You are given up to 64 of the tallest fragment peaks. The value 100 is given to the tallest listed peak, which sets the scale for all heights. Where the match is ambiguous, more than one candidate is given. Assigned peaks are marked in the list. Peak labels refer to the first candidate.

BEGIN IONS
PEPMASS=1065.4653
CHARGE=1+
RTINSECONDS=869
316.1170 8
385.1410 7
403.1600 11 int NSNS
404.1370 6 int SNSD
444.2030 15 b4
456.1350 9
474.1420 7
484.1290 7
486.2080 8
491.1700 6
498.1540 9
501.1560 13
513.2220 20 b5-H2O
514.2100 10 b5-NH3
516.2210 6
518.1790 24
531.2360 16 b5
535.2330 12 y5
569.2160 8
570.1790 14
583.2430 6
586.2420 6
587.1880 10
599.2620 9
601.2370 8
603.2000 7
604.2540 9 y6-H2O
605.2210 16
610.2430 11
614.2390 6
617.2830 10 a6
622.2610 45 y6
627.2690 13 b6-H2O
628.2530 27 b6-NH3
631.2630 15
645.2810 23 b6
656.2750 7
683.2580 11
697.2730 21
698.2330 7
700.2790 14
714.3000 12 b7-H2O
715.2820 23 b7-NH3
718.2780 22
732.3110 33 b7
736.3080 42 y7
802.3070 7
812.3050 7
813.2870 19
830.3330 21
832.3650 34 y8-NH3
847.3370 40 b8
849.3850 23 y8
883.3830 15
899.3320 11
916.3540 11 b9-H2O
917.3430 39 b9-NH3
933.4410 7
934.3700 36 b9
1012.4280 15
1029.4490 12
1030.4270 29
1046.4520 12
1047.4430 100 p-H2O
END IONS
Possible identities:
#1 SEINSNSDSL, very strong, 99%
Modified residues: none | Calculated mass: 1064.4622 Da | Error: -3.9 ppm | Explained intensity: 57% | Bond coverage: 8 of 9 | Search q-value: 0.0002 | Protein: Interferon-induced, double-stranded RNA-activated protein kinase (EIF2AK2, P19525) | Protein's organism: Homo sapiens | Observed mass: 1064.458 Da | Residues whose order the peaks leave open: S1-E2

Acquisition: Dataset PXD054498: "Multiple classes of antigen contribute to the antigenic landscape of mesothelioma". The analysed material came from Homo sapiens. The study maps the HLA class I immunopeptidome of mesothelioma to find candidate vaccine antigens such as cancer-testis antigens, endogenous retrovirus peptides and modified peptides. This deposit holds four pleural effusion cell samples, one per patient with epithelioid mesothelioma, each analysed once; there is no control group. The sample: material: pleural effusion cells; clinical group: epithelioid malignant pleural mesothelioma; extract: HLA class I peptides (W6/32 immunoprecipitation). Keep in mind that nobody digested this sample with a protease before measuring it. The mass spectrometer was Bruker Daltonics timsTOF series.